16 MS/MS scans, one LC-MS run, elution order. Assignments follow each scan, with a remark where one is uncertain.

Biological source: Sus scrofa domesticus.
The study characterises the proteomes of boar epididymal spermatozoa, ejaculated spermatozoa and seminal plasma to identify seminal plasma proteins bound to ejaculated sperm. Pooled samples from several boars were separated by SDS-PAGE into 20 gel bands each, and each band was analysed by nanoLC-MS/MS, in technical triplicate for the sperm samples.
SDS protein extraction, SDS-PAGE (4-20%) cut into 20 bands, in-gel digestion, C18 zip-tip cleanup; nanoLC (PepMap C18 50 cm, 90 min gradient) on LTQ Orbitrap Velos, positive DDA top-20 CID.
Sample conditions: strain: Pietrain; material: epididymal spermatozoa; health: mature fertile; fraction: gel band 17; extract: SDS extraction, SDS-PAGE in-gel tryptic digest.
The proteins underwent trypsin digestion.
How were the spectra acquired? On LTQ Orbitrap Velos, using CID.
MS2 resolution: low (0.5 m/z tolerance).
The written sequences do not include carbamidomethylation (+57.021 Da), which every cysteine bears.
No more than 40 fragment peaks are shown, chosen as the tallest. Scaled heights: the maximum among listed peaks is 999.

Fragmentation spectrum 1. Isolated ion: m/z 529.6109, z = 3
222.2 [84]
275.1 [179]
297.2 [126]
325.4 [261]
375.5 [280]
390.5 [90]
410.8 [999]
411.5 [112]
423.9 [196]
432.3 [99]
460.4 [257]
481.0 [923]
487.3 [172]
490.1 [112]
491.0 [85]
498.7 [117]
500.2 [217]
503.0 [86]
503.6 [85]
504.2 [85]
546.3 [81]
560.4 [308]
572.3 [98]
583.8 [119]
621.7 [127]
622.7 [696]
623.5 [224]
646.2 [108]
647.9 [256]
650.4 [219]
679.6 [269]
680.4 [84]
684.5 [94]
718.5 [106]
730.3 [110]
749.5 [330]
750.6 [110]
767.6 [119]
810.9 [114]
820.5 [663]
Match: AGTITSHVPYGIN(+0.98)QK [90%]; AGTITSHVPYGINQ(+0.98)K [10%]
Chemical formula: C70H111N19O23
Residues the ladder does not order: A1-G2, S6-H7, P9-Y10, G11-I12, Q14-K15
What each peak is, taking the likeliest candidate:
y7 2+	410.8
y11 2+	622.7
y7	820.5
b8-H2O or y14-H2O 2+	749.5
y5	560.4
b8-H2O 2+	375.5
y12 2+	679.6
y8 2+	460.4
b9-H2O 2+	423.9
y2	275.1
y13 3+	487.3
b8	767.6
y13 2+	730.3
y10 2+	572.3
y3	390.5

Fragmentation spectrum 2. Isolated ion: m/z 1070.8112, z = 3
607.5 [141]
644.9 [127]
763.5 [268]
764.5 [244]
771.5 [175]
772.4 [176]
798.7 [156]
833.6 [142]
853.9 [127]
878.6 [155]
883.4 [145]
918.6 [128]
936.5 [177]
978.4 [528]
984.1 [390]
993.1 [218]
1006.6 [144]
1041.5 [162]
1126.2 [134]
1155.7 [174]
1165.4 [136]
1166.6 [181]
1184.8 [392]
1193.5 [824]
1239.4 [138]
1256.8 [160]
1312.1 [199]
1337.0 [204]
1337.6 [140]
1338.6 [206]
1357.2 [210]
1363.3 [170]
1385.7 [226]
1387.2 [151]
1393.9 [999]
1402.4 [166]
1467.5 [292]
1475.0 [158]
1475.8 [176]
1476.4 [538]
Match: FIYGGCQGNNNNFQSENVCKDICSQKK picked at isotope +1 [40%]; FIYGGCQGNNNNFQSEN(+0.98)VCKDICSQKK [10%]; FIYGGCQGNNN(+0.98)NFQSENVCKDICSQKK [10%]; FIYGGCQGNNNNFQ(+0.98)SENVCKDICSQKK [10%]; none of these [30%]
What each peak is, taking the likeliest candidate:
y24 2+	1393.9
y25 3+ or y16-H2O 2+	984.1
y6	763.5
y16 2+	993.1
y22 2+	1337.0
y9	1166.6
y21 2+	1256.8
y25 2+	1475.0
y13 2+	798.7
y7	878.6
b8	883.4
y8	1006.6

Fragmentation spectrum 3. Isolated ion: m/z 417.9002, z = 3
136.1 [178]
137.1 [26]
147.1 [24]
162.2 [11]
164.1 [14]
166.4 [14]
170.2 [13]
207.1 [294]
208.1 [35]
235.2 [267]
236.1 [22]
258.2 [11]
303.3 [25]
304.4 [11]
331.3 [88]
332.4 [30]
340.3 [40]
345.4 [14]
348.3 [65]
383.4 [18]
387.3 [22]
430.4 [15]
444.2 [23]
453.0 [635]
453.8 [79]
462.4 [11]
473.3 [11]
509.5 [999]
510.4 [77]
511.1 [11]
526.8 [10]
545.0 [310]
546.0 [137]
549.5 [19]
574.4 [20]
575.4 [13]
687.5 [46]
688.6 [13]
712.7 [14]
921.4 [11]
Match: YALPVYVDRR [65%]; none of these [35%]
What each peak is:
y8 2+	509.5
y7 2+	453.0
y9 2+	545.0
a2	207.1
b2	235.2
Y immonium	136.1
y2	331.3
b3	348.3

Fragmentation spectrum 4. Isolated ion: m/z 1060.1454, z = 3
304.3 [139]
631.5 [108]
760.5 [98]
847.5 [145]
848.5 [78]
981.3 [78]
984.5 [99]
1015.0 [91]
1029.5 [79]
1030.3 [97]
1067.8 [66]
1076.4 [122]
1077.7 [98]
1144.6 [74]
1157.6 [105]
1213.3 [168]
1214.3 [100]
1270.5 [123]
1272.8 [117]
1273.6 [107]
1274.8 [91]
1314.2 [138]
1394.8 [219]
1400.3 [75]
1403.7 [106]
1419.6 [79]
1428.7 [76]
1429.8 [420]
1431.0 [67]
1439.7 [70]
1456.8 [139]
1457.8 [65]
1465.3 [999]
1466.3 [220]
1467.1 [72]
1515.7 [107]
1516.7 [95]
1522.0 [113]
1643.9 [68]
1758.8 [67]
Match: HLAACSLCDFCSLKLEQ(+0.98)CHSETNLQR [85%]; none of these [15%]
Chemical formula: C130H208N40O45S4
Residues the ladder does not order: H1-S6, L7-D9, F10-L13, L15-E16, T22-R26
What each peak is:
y7	847.5
b3-H2O	304.3
y20 2+	1270.5
y17 2+	1076.4
y5	631.5
y12	1515.7
y10	1273.6
b10-H2O or b19-H2O 2+	1157.6
y8	984.5
y6	760.5
y12 isotope	1516.7
y7 isotope	848.5
y9	1144.6
y13	1643.9
b15-H2O	1758.8

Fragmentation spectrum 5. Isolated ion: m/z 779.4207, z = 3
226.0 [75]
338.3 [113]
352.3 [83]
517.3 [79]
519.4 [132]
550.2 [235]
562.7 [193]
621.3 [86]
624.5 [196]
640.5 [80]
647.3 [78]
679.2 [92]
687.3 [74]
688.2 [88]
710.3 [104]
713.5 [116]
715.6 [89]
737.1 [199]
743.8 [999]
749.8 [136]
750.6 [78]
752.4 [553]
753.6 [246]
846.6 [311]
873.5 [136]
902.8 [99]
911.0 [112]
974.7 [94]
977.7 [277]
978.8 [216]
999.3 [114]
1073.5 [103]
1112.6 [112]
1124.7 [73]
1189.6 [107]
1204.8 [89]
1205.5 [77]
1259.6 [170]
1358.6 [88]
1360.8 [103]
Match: SWNQQHFALVFPKPPRPGTK picked at isotope +1 [90%]
Chemical formula: C110H163N31O26
Residues the ladder does not order: S1-W2, F7-A8, P12-K13, P14-K20
What each peak is:
y7	752.4
y15 2+	846.6
y9	977.7
y7 isotope	753.6
y9 isotope	978.8
y10 2+	562.7
y14 3+	519.4
b8	999.3
y16 2+	911.0
b9	1112.6
y17 2+	974.7
b11	1358.6
y18 3+	688.2

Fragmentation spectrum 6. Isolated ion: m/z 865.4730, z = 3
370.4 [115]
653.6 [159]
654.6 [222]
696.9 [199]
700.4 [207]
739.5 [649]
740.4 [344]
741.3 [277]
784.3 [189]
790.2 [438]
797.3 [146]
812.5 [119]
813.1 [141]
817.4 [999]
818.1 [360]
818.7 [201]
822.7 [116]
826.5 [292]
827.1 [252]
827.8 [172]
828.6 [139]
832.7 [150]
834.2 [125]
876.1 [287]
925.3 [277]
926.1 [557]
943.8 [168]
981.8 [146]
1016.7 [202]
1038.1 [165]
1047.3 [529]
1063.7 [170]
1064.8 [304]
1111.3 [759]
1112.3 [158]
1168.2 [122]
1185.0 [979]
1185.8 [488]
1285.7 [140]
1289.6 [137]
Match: LIFGANEVVW(+15.99)GSNKPVKPPLQER [40%]; none of these [60%]
What each peak is:
y21 2+	1185.0
y20 2+	1111.3
y6	739.5
y18 2+	1047.3
y21 3+	790.2
y6 isotope	740.4
y14 2+ or b8-H2O	826.5
y15 2+	876.1
b19-H2O 2+	1016.7
y12 2+	696.9
y9	1063.7
b9	943.8
y18-H2O 2+	1038.1
y11 2+	653.6
b12	1289.6
y6 2+	370.4

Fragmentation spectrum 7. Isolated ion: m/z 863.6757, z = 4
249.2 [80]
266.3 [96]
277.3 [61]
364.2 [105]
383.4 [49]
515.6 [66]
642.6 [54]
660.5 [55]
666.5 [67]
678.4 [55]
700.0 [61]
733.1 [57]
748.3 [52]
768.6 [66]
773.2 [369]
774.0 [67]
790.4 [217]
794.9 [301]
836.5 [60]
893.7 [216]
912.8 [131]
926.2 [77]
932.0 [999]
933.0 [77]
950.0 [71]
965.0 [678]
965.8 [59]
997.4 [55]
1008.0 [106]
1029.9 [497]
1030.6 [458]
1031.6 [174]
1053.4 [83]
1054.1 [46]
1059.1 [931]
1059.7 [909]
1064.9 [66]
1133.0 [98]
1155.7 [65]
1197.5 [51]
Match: YLSPVVGGSQAQHLDNPELDAEASSPDLQ(+0.98)TRR [65%]; none of these [35%]
What each peak is:
y26 3+	932.0
y30 3+	1059.1
y27 3+	965.0
y29 3+	1030.6
b8	773.2
y16 2+ or y24 3+	893.7
y25 3+	912.8
y18 2+	1008.0
b3	364.2
y20 2+	1133.0
a2	249.2
b8 isotope	774.0
b2	277.3

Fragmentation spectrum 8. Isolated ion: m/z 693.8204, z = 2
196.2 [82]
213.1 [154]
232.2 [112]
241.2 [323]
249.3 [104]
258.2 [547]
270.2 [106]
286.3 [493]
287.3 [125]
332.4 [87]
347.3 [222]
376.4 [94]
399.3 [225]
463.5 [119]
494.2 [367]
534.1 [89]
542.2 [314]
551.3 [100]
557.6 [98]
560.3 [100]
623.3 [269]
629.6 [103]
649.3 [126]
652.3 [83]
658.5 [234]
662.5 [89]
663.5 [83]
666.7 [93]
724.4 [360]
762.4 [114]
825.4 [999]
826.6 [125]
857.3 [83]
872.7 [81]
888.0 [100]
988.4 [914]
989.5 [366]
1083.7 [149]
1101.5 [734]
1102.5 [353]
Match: WVIYTTEM(+15.99)N(+0.98)GR [98%]
Chemical formula: C61H91N15O20S
Residues the ladder does not order: W1-V2, G10-R11
What each peak is:
y7	825.4
y8	988.4
y9	1101.5
a2	258.2
b2	286.3
y4	494.2
y8 isotope	989.5
y6	724.4
y9 isotope	1102.5
y5	623.3
b3	399.3
y3	347.3
y7 isotope	826.6
y2	232.2
y9 2+	551.3

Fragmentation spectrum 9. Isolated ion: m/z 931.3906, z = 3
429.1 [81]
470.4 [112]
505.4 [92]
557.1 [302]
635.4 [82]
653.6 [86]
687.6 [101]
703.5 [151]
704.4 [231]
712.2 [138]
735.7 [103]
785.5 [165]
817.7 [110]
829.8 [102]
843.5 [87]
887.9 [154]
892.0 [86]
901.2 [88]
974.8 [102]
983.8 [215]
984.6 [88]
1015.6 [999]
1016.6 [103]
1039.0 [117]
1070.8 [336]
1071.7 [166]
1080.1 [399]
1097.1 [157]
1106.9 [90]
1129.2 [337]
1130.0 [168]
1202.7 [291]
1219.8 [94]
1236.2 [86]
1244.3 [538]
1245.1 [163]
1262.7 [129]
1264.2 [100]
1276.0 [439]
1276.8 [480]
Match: LQFM(+15.99)VQGCENM(+31.99)CPSMNLFSHGTR [30%]; LQFM(+15.99)VQGCENMCPSM(+31.99)NLFSHGTR [10%]; none of these [60%]
What each peak is, taking the likeliest candidate:
y17 2+	1015.6
y21 2+	1276.0
y19 2+	1129.2
y5	557.1
y20 2+	1202.7
y6	704.4
y13 2+	785.5
y4	470.4
y7	817.7
b5	635.4

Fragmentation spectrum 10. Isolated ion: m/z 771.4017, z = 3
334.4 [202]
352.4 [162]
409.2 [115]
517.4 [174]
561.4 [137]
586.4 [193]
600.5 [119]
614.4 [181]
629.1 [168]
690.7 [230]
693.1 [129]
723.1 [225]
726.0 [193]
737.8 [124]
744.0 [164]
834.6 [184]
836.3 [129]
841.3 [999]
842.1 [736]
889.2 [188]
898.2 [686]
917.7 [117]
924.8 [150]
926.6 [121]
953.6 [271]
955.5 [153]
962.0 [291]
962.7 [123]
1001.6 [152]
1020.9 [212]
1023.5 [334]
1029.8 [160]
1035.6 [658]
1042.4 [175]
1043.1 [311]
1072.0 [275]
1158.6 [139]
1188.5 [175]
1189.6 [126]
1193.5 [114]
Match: AVAFQNPQAQVLENLHAAAYR picked at isotope +1 [60%]; AVAFQNPQAQVLEN(+0.98)LHAAAYR [20%]; none of these [20%]
What each peak is, taking the likeliest candidate:
y15 2+	841.3
y16 2+	898.2
y18 2+	1035.6
y17 2+	962.0
b6-NH3	614.4
b5	517.4
y11 2+	629.1
y15 3+	561.4
y12 2+	693.1
y3	409.2

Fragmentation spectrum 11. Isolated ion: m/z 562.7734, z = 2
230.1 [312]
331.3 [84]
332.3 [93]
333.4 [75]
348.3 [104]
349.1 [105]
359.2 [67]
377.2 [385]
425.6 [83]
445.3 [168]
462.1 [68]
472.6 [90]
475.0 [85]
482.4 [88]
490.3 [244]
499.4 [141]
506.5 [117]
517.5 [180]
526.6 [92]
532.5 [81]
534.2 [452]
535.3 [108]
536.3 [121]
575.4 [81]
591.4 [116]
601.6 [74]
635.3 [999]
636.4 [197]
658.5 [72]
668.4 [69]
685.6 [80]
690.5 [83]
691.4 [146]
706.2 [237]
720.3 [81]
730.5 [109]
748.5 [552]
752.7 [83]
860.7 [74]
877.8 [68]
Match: N(+0.98)NFLTWNSK [65%]; NN(+0.98)FLTWNSK [35%]
What each peak is, taking the likeliest candidate:
y5	635.3
y6	748.5
y4	534.2
b3	377.2
b2	230.1
b4	490.3
y5 isotope	636.4
b5	591.4
y4 isotope	535.3
a3	349.1
y3	348.3
y3-NH3	331.3
b3-H2O	359.2

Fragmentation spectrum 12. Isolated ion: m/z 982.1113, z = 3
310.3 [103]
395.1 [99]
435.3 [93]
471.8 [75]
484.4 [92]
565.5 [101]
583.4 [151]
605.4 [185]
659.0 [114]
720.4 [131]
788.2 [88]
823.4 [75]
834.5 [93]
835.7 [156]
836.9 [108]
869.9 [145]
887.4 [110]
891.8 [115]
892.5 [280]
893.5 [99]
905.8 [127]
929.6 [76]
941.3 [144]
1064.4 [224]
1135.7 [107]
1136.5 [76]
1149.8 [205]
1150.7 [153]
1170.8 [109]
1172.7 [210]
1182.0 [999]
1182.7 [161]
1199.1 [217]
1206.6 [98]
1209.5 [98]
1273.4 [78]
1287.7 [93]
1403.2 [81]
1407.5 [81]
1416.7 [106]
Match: IGDSPIPGSGAYADDTAGAAAATGDGDILM(+15.99)R + a sodium ion in place of a proton (+21.982 Da) (site open) [40%]; none of these [60%]
What each peak is:
y25 2+	1182.0
y8	892.5
y10	1064.4
b27 2+	1199.1
y25-H2O 2+	1172.7
y7	835.7
b6	583.4
b19 2+	869.9
b21 2+	941.3
y6	720.4
b20 2+	905.8
y11	1135.7
b6-H2O	565.5
y8 isotope	893.5
y12	1206.6
y3	435.3
b18 2+	834.5
y11 isotope	1136.5

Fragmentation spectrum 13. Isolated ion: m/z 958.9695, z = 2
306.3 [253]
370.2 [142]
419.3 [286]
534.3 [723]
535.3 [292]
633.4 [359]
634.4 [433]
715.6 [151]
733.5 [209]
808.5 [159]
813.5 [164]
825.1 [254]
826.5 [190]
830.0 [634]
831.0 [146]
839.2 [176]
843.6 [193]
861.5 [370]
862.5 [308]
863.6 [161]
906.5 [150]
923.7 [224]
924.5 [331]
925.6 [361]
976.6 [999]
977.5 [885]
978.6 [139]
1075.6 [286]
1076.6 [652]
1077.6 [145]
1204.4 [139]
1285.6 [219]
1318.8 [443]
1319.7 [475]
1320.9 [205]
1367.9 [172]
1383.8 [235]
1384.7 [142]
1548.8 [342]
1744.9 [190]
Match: LQQTQNQ(+0.98)VDEVVDIMR [85%]; LQQTQN(+0.98)QVDEVVDIMR [10%]
Chemical formula: C79H133N23O30S
Residues the ladder does not order: L1-Q3, T4-Q5, N6-Q7, E10-V11, M15-R16
What each peak is, taking the likeliest candidate:
y8	976.6
y4	534.3
y11	1318.8
y7	861.5
y5	633.4
b8-NH3	924.5
y4 isotope	535.3
y9	1075.6
y3	419.3
y2	306.3
b12	1383.8
b12 isotope	1384.7
b3	370.2

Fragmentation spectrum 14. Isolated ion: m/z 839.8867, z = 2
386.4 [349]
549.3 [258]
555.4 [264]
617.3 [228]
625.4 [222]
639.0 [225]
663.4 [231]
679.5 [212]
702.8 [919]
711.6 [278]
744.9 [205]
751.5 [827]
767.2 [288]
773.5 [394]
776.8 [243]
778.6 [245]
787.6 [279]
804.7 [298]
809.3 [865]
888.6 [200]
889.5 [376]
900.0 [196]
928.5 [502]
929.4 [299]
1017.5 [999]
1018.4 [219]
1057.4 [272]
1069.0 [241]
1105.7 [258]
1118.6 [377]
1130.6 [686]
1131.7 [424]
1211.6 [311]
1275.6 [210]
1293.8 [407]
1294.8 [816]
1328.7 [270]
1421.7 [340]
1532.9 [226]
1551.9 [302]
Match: AWQYLEDETLGFGK with a sodium ion in place of a proton (+21.982 Da); the site is not settled [90%]
What each peak is:
y9	1017.5
y7	751.5
y10	1130.6
b7	928.5
y10 isotope	1131.7
y11	1293.8
b6-H2O	773.5
b3	386.4
y12	1421.7
b7 isotope	929.4
y13 2+	804.7
y12 2+	711.6
b8	1057.4
b11	1328.7
b4	549.3
y9 isotope	1018.4
y8	888.6

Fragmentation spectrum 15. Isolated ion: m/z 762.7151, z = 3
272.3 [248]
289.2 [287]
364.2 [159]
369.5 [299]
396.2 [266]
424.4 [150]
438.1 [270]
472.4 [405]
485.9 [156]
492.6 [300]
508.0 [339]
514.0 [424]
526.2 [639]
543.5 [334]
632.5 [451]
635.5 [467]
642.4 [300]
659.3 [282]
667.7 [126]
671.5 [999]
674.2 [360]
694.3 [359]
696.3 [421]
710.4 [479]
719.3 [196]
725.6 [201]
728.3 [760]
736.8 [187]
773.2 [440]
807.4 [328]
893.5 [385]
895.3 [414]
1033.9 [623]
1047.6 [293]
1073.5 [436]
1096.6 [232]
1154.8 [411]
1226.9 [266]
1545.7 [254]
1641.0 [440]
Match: unassigned

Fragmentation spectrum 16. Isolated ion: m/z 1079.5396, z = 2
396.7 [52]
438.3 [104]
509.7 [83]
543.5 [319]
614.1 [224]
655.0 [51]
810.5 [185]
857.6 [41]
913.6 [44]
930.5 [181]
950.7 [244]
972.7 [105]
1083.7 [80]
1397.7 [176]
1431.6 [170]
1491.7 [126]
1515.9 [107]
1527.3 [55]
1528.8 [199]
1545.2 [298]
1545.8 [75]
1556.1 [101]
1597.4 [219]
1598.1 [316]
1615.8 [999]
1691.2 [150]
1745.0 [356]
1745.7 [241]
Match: SLNVEPDGTGLTCSLAPNIIS [90%]
Chemical formula: C91H152N24O34S
Protein: Peroxiredoxin-5 (PRDX5, A0A8D0VPF4)
Residues the ladder does not order: S1-V4, E5-T9, G10-L11, T12-S14, L15-S21
What each peak is:
y16 or b16	1615.8
y17	1745.0
y5 or b5	543.5
b16-H2O or y16-H2O	1598.1
b14	1431.6
b11	1083.7
b9	913.6